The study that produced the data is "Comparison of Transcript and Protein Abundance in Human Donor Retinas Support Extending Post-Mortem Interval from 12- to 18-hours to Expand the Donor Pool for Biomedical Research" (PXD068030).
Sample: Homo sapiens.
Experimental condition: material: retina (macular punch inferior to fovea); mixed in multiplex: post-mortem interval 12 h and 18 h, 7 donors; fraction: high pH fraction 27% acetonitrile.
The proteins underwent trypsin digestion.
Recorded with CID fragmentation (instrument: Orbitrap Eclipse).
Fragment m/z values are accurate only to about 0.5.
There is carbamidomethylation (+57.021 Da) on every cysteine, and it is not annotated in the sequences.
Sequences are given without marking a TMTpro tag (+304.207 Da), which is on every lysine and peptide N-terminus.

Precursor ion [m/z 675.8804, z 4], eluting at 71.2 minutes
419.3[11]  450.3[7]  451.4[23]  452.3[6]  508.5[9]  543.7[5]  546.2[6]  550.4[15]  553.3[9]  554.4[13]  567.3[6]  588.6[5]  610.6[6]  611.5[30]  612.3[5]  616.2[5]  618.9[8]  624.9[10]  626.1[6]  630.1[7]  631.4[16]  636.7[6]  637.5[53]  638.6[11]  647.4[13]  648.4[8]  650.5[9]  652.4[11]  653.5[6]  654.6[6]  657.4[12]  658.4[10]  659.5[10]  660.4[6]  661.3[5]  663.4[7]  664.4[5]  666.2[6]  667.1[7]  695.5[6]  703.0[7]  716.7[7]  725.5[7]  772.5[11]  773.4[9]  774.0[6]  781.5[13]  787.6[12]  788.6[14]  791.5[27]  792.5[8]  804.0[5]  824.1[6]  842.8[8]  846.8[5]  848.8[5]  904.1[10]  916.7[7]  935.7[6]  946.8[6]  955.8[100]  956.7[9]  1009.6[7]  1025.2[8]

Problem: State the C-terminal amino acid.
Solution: R, that is, arginine.

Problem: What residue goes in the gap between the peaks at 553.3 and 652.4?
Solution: The match is valine (V): gap 99.1, residue mass 99.1.

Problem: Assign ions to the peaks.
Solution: y4 (553.3); y5 +V (652.4); y6 +E (781.5); y8 +DL (1009.6); y13^2 (955.8); y13^3 (637.5); b1 +N (419.3); b2 +M (550.4); b4 +QI (791.5); b7^2 +PEK (725.5); b10^2 +LED (904.1); b12^2 +LE (1025.2); a3 (650.5); y11^2 or b16^3 (842.8); y5 M+1 (653.5); b4 M+1 (792.5)

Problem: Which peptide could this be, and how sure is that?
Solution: NMQIPEKLEDLEVIQHR
How sure: near certain
Close rivals: none found

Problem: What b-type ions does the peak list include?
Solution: b1, b2, b4, b7, b10 and b12.

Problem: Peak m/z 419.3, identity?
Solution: m/z 419.3 is identified as b1, representing the first residue (N), charge 1+.

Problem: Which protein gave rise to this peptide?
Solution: Spectrin beta chain, non-erythrocytic 1 (SPTBN1, Q01082), residues 874 to 890.